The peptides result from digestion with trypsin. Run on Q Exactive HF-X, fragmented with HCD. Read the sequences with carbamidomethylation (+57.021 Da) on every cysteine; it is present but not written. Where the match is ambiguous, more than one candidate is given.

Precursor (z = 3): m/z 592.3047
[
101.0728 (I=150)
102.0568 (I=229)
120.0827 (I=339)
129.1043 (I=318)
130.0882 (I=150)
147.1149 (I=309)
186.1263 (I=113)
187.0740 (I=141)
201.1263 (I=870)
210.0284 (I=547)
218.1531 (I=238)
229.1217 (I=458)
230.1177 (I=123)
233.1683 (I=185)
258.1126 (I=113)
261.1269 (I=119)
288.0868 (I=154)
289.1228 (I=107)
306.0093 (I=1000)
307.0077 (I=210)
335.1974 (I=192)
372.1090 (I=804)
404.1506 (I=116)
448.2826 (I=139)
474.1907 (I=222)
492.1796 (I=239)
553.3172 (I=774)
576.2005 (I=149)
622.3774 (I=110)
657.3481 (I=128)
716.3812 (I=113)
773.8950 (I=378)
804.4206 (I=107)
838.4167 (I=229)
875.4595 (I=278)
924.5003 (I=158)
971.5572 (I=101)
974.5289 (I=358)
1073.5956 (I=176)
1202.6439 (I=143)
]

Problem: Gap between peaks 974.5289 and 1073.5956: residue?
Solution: A gap of 99.0667 fits valine (V), residue mass 99.0684.

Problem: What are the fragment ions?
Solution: [(147.11, "y1"), (218.15, "y2"), (804.42, "y7"), (875.46, "y8"), (974.53, "y9"), (1073.60, "y10"), (1202.64, "y11"), (716.38, "y13(2+)"), (773.90, "y14(2+)"), (838.42, "y15(2+)"), (229.12, "b2"), (657.35, "b12(2+)"), (129.10, "y1-H2O"), (130.09, "y1-NH3"), (201.13, "a2"), (474.19, "EDTQ internal"), (101.07, "immonium Q"), (102.06, "immonium E")]

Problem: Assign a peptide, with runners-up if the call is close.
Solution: VEDTQEVVADKVDEAK
Posterior probability: 99%

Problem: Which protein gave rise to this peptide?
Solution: General stress protein (CNY62_10235, A0A1D2JXD2, Brochothrix thermosphacta), residues 122 to 137 (not unique: other genes encoding it, 1).

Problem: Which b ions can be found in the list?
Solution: b2 and b12.

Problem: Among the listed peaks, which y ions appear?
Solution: y1, y2, y7, y8, y9, y10, y11, y13, y14 and y15.

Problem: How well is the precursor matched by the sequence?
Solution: The calculated value is m/z 592.2950, and the resulting error is +16.3 ppm.